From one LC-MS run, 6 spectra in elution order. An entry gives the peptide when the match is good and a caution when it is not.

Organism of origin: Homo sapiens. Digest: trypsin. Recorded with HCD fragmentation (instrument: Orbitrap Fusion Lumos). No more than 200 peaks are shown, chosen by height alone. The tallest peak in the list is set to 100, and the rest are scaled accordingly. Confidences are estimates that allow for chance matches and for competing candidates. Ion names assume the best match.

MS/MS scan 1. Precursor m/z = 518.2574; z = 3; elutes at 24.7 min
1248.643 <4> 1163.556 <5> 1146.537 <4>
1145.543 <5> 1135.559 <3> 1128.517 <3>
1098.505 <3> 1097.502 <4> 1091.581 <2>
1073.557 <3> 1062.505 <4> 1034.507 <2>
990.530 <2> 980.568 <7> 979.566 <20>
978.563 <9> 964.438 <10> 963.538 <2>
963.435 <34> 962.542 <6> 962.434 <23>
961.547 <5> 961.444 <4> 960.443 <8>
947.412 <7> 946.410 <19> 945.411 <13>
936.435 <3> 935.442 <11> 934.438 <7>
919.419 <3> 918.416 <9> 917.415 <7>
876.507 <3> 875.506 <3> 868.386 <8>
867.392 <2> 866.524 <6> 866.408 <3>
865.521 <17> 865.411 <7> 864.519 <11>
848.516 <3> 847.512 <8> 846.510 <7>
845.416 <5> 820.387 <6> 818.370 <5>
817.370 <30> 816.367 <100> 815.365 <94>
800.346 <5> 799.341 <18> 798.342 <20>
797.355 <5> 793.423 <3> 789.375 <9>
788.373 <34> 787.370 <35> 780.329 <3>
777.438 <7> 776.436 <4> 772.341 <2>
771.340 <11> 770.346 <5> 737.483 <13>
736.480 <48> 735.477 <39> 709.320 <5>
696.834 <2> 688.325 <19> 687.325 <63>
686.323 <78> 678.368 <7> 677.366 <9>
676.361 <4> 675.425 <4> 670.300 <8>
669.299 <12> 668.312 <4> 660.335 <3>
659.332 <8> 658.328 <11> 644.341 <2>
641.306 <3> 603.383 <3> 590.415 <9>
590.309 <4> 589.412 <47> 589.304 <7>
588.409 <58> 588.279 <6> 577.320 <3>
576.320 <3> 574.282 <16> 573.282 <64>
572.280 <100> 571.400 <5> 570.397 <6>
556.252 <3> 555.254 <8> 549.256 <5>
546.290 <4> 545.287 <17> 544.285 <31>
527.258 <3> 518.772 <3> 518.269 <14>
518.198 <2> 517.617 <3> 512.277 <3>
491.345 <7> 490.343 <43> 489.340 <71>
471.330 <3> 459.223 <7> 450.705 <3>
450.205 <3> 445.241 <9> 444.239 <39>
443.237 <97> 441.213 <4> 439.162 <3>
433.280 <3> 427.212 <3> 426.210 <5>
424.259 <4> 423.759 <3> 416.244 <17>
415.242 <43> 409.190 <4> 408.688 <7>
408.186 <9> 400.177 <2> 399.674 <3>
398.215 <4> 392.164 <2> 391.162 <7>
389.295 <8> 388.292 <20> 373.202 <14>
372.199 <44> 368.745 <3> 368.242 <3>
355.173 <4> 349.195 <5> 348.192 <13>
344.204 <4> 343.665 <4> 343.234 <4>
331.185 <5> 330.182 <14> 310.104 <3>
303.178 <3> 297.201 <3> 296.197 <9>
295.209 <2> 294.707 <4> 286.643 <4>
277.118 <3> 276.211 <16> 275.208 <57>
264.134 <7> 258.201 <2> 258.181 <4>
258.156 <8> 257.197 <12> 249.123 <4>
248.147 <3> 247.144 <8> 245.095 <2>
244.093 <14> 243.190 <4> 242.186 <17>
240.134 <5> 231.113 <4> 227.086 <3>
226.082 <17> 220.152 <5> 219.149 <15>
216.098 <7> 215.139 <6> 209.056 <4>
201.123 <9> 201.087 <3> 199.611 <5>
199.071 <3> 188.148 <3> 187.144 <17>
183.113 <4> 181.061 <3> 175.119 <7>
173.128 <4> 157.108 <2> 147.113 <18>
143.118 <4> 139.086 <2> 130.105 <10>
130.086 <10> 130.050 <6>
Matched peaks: 147.113: y1, 388.292: y3, 588.409: y5, 294.707: y5++, 735.477: y6, 368.242: y6++, 201.087: b2, 130.086: y1-NH3, 242.186: y2-H2O, 570.397: y5-H2O, 243.190: y2-H2O isotope, 295.209: y5++ isotope, 368.745: y6++ isotope, 389.295: y3 isotope, 571.400: y5-H2O isotope, 589.412: y5 isotope, 590.415: y5 2nd isotope, 736.480: y6 isotope, 737.483: y6 2nd isotope
Best hit: EAGEDEEGFLSKLK with an M+1 precursor (40%); or EAGEDEGEFLSKLK with an M+1 precursor (5%); or another sequence or form (55%)
The order of two neighbouring residues is in doubt.
Measured neutral mass: 1551.750 Da (M+1 peak)

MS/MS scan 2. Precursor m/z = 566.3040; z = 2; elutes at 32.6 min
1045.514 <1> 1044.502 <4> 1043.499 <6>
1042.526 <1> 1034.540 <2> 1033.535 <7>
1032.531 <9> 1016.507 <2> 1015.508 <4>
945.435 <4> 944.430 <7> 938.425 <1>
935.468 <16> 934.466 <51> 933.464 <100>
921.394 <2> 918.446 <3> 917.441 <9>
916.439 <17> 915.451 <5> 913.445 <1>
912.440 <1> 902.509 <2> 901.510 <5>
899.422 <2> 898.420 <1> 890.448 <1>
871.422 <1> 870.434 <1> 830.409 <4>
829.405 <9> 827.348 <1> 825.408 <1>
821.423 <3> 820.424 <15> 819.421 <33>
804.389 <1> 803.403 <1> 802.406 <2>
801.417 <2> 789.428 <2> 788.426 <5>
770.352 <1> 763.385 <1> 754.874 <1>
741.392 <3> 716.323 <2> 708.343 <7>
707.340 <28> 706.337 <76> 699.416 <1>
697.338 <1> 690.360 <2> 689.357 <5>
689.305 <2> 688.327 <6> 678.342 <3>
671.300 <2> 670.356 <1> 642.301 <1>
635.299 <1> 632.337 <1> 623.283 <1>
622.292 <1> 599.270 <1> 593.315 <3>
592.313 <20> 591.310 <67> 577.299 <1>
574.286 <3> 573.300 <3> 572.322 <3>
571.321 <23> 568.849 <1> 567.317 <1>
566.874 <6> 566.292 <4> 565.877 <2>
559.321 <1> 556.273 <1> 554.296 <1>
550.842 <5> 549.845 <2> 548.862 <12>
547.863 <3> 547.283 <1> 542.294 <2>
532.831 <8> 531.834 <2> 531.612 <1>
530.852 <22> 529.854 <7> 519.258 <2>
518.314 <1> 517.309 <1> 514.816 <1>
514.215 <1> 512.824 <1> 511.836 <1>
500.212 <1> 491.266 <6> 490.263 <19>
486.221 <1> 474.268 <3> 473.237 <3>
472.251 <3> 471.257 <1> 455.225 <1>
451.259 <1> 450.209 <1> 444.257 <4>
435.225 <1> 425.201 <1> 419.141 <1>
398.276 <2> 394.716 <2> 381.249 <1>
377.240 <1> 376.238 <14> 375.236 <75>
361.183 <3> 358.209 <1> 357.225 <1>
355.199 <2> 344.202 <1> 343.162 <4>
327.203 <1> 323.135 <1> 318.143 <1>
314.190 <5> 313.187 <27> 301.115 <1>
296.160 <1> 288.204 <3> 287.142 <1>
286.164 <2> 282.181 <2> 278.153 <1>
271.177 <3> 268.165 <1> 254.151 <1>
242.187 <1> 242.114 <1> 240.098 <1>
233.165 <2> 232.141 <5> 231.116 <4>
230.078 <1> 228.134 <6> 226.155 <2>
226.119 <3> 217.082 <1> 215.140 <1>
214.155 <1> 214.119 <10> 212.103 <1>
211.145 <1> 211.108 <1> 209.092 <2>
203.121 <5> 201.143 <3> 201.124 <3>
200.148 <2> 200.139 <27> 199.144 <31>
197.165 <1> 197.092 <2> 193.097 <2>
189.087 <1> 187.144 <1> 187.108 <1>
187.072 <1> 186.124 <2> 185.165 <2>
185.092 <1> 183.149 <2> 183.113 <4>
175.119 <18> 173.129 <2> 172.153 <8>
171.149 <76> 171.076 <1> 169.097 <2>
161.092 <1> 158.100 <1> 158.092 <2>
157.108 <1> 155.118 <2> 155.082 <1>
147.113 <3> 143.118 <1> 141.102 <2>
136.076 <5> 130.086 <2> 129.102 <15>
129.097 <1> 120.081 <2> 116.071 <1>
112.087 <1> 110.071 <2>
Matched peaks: 175.119: y1, 288.204: y2, 375.236: y3, 490.263: y4, 591.310: y5, 296.160: y5++, 706.337: y6, 819.421: y7, 933.464: y8, 1032.531: y9, 199.144: b2, 313.187: b3, 157.108: y1-H2O, 158.092: y1-NH3, 271.177: y2-NH3, 357.225: y3-H2O, 358.209: y3-NH3, 472.251: y4-H2O, 473.237: y4-NH3, 573.300: y5-H2O, 574.286: y5-NH3, 688.327: y6-H2O, 689.305: y6-NH3, 801.417: y7-H2O, 915.451: y8-H2O, 916.439: y8-NH3, 1015.508: y9-NH3, 171.149: a2, 173.129: int. SL-CO, 183.113: int. SL-H2O, 186.124: int. VN-CO, 189.087: int. DT-CO, 200.139: int. NI-CO, 201.124: int. SL, 214.119: int. VN, 217.082: int. DT, 228.134: int. NI, 327.203: int. VNI, 343.162: int. NID, 419.141: int. DTN(deam)S, 112.087: R-NH3 immonium, 172.153: a2 isotope, 200.148: b2 isotope, 201.143: int. NI-CO isotope, 314.190: b3 isotope, 376.238: y3 isotope, 377.240: y3 2nd isotope, 491.266: y4 isotope, 592.313: y5 isotope, 593.315: y5 2nd isotope, 707.340: y6 isotope, 708.343: y6 2nd isotope, 820.424: y7 isotope, 821.423: y7 2nd isotope, 917.441: y8-NH3 isotope, 918.446: y8-NH3 2nd isotope, 934.466: y8 isotope, 935.468: y8 2nd isotope, 1016.507: y9-NH3 isotope, 1033.535: y9 isotope, 1034.540: y9 2nd isotope
Best hit: VVNIDTN(deam)SLR (99%)
Protein's organism: Homo sapiens
Measured neutral mass: 1130.593 Da

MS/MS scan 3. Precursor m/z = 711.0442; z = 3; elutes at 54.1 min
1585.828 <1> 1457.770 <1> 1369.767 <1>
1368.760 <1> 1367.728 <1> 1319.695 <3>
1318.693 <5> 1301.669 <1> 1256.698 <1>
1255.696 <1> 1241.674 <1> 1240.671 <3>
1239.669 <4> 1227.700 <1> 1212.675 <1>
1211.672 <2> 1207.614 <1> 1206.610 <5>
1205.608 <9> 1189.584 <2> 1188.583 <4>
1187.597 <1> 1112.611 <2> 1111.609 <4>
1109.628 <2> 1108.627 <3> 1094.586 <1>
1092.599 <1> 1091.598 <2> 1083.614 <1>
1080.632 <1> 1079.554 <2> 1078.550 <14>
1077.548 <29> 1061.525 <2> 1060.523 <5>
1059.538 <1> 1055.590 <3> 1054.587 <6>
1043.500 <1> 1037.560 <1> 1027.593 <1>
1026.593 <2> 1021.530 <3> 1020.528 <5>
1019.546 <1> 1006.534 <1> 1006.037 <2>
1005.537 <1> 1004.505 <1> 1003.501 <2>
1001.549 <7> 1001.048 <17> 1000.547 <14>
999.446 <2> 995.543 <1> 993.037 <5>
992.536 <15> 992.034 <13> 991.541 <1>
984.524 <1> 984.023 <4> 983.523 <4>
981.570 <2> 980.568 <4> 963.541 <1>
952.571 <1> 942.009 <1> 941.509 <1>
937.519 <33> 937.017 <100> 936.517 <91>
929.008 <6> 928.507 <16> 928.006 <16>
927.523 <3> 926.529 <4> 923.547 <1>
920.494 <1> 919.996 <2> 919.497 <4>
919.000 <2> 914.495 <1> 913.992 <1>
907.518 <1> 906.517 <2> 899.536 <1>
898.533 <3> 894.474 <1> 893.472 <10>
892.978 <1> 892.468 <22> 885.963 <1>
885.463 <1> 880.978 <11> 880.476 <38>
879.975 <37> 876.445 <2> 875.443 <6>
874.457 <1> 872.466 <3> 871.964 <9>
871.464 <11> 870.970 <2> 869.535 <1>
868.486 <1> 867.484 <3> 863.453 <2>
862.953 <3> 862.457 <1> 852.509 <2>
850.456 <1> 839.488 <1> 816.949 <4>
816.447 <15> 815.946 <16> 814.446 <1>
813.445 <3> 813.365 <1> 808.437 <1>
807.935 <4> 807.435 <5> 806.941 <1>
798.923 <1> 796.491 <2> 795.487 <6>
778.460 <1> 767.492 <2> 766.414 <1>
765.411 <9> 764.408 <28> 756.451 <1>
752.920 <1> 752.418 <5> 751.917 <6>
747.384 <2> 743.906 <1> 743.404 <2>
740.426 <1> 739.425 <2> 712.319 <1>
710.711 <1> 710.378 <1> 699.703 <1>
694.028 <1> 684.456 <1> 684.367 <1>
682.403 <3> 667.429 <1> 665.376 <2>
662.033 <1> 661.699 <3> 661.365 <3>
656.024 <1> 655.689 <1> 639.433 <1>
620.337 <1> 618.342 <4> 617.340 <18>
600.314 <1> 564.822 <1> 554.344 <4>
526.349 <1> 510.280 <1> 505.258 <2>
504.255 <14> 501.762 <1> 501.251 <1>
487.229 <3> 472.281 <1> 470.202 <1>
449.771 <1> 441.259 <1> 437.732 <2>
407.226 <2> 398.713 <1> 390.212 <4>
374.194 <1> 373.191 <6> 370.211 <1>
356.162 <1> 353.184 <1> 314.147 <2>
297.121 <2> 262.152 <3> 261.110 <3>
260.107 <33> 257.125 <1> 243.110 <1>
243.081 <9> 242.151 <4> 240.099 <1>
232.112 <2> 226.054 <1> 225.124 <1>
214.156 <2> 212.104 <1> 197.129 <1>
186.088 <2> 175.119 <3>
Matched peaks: 175.119: y1, 262.152: y2, 390.212: y3, 504.255: y4, 617.340: y5, 764.408: y6, 892.468: y7, 1020.528: y8, 1077.548: y9, 1205.608: y10, 1318.693: y11, 751.917: y12++, 815.946: y13++, 879.975: y14++, 936.517: y15++, 1000.547: y16++, 260.107: b2, 373.191: b3, 501.251: b4, 813.445: b6, 407.226: b6++, 926.529: b7, 1054.587: b8, 1111.609: b9, 1239.669: b10, 620.337: b10++, 1367.728: b11, 684.367: b11++, 871.464: b14++, 487.229: y4-NH3, 600.314: y5-NH3, 747.384: y6-NH3, 874.457: y7-H2O, 875.443: y7-NH3, 437.732: y7-H2O++, 1003.501: y8-NH3, 501.762: y8-H2O++, 1059.538: y9-H2O, 1060.523: y9-NH3, 1187.597: y10-H2O, 1188.583: y10-NH3, 1301.669: y11-NH3, 743.404: y12-NH3++, 806.941: y13-H2O++, 807.435: y13-NH3++, 870.970: y14-H2O++, 928.006: y15-NH3++, 991.541: y16-H2O++, 992.034: y16-NH3++, 243.081: b2-NH3, 356.162: b3-NH3, 398.713: b6-NH3++, 1037.560: b8-NH3, 1094.586: b9-NH3, 862.457: b14-H2O++, 862.953: b14-NH3++, 232.112: a2, 898.533: a7, 1026.593: a8, 1083.614: a9, 1211.672: a10, 186.088: int. QG, 214.156: int. QL-CO, 242.151: int. QL, 243.110: int. NQ, 257.125: int. QQ, 314.147: int. QGQ, 370.211: int. QLQ, 441.259: int. QQR(me2), 554.344: int. LQQR(me2), 261.110: b2 isotope, 374.194: b3 isotope, 505.258: y4 isotope, 618.342: y5 isotope, 743.906: y12-NH3++ isotope, 752.418: y12++ isotope, 752.920: y12++ 2nd isotope, 765.411: y6 isotope, 766.414: y6 2nd isotope, 807.935: y13-NH3++ isotope, 808.437: y13-NH3++ 2nd isotope, 814.446: b6 isotope, 816.447: y13++ isotope, 816.949: y13++ 2nd isotope, 863.453: b14-NH3++ isotope, 871.964: b14++ isotope, 872.466: b14++ 2nd isotope, 876.445: y7-NH3 isotope, 880.476: y14++ isotope, 880.978: y14++ 2nd isotope, 893.472: y7 isotope, 894.474: y7 2nd isotope, 899.536: a7 isotope, 928.507: y15-NH3++ isotope, 929.008: y15-NH3++ 2nd isotope, 937.017: y15++ isotope, 937.519: y15++ 2nd isotope, 992.536: y16-NH3++ isotope, 993.037: y16-NH3++ 2nd isotope, 1001.048: y16++ isotope, 1001.549: y16++ 2nd isotope, 1004.505: y8-NH3 isotope, 1021.530: y8 isotope, 1027.593: a8 isotope, 1055.590: b8 isotope, 1061.525: y9-NH3 isotope, 1078.550: y9 isotope, 1079.554: y9 2nd isotope, 1112.611: b9 isotope, 1189.584: y10-NH3 isotope, 1206.610: y10 isotope, 1207.614: y10 2nd isotope, 1212.675: a10 isotope, 1240.671: b10 isotope, 1241.674: b10 2nd isotope, 1319.695: y11 isotope
Best hit: MQLQQR(me2)LQGQQFLNQSR (90%)
Protein's organism: Homo sapiens
Measured neutral mass: 2130.111 Da

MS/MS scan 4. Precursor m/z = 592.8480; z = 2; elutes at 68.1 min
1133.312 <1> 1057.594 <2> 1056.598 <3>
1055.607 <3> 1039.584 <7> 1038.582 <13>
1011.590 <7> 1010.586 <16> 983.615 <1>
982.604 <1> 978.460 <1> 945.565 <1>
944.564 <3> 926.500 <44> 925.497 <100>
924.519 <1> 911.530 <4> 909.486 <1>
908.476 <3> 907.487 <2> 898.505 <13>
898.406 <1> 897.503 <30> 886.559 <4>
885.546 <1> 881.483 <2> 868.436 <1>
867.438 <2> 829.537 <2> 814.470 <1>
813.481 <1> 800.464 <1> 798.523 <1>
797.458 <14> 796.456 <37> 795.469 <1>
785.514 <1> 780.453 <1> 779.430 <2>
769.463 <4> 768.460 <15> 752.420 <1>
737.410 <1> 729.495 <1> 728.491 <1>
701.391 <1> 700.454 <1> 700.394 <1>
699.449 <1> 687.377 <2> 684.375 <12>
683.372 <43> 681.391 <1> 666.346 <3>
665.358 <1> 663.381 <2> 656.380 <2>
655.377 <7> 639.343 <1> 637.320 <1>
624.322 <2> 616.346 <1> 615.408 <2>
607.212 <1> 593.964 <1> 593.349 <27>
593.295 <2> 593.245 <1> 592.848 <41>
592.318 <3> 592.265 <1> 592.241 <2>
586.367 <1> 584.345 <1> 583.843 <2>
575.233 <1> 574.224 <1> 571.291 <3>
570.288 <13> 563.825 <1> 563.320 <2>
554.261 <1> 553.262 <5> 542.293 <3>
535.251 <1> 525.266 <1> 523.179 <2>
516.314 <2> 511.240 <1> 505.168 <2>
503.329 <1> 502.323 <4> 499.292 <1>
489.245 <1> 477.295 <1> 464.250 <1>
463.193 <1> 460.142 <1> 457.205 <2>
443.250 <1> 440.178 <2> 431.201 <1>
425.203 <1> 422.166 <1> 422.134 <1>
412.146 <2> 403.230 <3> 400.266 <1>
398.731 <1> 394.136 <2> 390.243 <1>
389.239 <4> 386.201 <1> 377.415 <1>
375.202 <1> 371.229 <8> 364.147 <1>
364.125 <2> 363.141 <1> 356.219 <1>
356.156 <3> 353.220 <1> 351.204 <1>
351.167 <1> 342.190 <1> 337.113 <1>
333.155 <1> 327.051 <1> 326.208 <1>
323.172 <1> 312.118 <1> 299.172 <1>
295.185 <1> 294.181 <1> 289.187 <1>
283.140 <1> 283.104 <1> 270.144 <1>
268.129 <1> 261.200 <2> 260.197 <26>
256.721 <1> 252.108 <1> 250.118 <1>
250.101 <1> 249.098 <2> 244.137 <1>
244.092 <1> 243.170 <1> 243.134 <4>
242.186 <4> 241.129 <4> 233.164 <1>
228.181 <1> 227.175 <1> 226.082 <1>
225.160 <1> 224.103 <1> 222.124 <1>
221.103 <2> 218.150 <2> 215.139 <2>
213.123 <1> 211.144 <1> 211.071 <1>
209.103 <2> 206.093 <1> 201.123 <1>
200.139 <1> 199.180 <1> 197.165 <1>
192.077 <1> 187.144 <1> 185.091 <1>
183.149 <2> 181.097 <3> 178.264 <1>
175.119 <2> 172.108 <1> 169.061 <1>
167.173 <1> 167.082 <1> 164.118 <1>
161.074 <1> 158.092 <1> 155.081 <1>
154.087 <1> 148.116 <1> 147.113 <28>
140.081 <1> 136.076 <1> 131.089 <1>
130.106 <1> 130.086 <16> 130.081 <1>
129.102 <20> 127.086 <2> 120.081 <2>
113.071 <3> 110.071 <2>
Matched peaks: no assignments
Best hit: unidentified
Measured neutral mass: 1183.681 Da

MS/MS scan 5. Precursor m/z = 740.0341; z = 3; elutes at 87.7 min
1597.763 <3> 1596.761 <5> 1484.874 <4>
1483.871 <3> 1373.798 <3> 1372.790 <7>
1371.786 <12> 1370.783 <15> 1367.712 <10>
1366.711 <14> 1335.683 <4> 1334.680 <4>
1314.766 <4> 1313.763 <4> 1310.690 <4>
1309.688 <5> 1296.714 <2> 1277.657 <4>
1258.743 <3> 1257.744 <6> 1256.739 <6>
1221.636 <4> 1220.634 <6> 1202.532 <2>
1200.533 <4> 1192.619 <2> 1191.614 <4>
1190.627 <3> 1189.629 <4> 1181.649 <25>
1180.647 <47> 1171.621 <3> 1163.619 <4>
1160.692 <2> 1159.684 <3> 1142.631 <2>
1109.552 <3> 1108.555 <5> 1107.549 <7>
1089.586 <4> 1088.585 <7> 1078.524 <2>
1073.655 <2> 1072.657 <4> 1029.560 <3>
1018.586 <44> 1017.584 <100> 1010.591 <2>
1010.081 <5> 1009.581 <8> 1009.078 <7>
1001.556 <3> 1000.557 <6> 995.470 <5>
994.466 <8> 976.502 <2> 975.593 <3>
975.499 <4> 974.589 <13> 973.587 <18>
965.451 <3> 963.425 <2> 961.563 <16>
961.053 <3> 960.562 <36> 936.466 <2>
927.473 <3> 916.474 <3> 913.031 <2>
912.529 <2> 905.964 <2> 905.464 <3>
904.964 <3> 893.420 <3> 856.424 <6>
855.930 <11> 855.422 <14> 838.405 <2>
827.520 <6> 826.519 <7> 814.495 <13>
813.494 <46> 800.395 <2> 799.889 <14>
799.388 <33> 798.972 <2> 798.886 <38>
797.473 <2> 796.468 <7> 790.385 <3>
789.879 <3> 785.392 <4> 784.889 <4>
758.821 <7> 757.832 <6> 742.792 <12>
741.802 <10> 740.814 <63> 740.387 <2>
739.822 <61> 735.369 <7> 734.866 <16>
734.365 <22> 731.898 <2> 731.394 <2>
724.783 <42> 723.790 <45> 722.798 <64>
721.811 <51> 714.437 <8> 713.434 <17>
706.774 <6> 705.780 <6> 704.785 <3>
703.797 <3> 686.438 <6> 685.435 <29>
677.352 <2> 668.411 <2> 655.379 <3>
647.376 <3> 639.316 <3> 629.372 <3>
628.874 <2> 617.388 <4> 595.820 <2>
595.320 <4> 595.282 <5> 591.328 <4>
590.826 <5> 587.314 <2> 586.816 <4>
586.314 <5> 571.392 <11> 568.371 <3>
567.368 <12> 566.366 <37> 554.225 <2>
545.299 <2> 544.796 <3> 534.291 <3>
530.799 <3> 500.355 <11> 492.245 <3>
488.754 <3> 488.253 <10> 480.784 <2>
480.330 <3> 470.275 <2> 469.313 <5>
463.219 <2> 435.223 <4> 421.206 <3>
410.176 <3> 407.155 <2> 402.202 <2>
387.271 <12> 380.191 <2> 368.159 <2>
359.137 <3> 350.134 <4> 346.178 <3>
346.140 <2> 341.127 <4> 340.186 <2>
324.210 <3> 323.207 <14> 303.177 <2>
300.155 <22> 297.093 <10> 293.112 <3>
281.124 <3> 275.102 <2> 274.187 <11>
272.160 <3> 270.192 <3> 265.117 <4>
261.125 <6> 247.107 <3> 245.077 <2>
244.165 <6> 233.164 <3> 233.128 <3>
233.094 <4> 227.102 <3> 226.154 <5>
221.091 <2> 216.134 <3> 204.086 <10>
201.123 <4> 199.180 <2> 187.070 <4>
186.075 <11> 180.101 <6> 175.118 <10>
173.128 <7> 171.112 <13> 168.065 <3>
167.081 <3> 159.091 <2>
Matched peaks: 297.093: y2, 410.176: y3, 270.192: b2, 480.330: b4, 617.388: b5, 975.499: b8, 488.253: b8++, 1088.585: b9, 544.796: b9++, 1189.629: b10, 595.320: b10++, 734.365: b12++, 1596.761: b13, 798.886: b13++, 855.422: b14++, 904.964: b15++, 233.094: y2-CH4SO, 346.178: y3-CH4SO, 175.118: b3-H2O++, 1171.621: b10-H2O, 586.314: b10-H2O++, 1334.680: b11-H2O, 789.879: b13-H2O++, 1109.552: p++, 488.754: b8++ isotope, 545.299: b9++ isotope, 586.816: b10-H2O++ isotope, 587.314: b10-H2O++ 2nd isotope, 595.820: b10++ isotope, 734.866: b12++ isotope, 735.369: b12++ 2nd isotope, 790.385: b13-H2O++ isotope, 799.388: b13++ isotope, 799.889: b13++ 2nd isotope, 800.395: b13++ 3rd isotope, 855.930: b14++ isotope, 905.464: b15++ isotope, 905.964: b15++ 2nd isotope, 976.502: b8 isotope, 1089.586: b9 isotope, 1190.627: b10 isotope, 1335.683: b11-H2O isotope, 1597.763: b13 isotope
Best hit: RIPIHNEDITYDELVLM(ox)M (75%); or RIPIHNEDITYDELVLMM(ox) (20%)
The peaks do not settle the modification site.
Protein's organism: Homo sapiens
Measured neutral mass: 2217.080 Da

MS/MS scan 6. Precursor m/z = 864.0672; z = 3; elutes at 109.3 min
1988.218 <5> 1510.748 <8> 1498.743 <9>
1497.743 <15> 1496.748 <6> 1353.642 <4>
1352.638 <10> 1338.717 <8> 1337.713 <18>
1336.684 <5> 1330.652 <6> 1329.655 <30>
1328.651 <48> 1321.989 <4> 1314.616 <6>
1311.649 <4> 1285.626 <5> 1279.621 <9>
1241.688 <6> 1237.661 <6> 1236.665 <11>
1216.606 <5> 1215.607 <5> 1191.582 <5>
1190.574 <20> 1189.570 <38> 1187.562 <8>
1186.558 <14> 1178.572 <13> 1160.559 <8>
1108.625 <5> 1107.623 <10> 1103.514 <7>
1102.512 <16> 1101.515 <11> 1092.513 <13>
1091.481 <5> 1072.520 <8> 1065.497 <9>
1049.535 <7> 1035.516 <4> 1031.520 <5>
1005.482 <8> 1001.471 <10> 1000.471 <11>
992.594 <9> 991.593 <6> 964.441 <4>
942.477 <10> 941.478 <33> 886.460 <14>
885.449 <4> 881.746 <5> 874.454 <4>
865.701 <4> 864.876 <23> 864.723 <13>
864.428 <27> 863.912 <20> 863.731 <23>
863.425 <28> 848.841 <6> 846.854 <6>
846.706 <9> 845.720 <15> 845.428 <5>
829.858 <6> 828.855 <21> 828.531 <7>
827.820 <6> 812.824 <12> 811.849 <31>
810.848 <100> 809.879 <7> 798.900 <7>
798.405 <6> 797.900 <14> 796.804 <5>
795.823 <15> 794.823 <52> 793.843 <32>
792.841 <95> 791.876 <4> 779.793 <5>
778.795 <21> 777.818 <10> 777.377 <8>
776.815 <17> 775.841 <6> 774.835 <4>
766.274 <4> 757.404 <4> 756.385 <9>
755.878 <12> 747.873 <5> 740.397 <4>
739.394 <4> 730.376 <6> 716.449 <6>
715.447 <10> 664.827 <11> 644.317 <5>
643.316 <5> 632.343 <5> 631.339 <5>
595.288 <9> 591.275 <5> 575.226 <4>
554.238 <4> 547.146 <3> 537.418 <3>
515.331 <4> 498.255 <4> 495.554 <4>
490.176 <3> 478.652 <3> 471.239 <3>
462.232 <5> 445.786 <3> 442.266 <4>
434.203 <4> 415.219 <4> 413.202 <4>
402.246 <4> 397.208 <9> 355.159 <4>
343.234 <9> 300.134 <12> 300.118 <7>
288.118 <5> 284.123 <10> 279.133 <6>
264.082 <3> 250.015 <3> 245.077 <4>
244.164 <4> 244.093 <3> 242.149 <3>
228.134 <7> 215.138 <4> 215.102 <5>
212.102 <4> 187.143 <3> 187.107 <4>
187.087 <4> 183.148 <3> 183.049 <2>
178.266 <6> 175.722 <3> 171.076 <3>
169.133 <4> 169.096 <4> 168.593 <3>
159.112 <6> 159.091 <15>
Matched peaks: 462.232: y3, 591.275: y4, 777.377: y6, 1005.482: y8, 1092.513: y9, 1189.570: y10, 595.288: y10++, 1352.638: y11, 215.102: b2, 415.219: b4, 1091.481: b10, 284.123: b3-H2O, 397.208: b4-H2O, 498.255: b5-H2O, 187.107: a2, 159.091: W immonium, 1190.574: y10 isotope, 1191.582: y10 2nd isotope, 1353.642: y11 isotope
Best hit: (fo)-SVSLTC(cam)MINGFYPSDISVEWEK (35%); or another sequence or form (65%)
Measured neutral mass: 2589.180 Da